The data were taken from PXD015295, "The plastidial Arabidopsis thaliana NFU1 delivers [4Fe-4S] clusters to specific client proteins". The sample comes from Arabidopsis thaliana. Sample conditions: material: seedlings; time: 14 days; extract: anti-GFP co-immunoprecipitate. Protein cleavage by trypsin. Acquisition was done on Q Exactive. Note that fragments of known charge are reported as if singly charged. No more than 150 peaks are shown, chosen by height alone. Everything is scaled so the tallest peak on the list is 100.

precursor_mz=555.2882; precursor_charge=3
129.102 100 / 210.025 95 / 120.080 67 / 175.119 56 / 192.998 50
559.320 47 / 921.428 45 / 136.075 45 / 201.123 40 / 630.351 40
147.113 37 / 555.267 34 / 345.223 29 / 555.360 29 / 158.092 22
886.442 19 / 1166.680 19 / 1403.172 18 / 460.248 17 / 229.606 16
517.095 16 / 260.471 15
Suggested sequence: M[Oxidation]KM[Oxidation]ISPSNIAVDIGR
Posterior probability: 90%
Elemental formula: C69H122N20O23S2 | Precursor error: -0.3 ppm | Matched intensity: 30% | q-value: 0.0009 | Protein's organism: Arabidopsis thaliana | Observed mass: 1662.843 Da | Order taken from the database: M1-N8, I13-G14
Ions assigned: 175.119 y1; 559.320 y5; 921.428 b8; 630.351 y6; 345.223 y3; 158.092 y1-NH3; 460.248 y4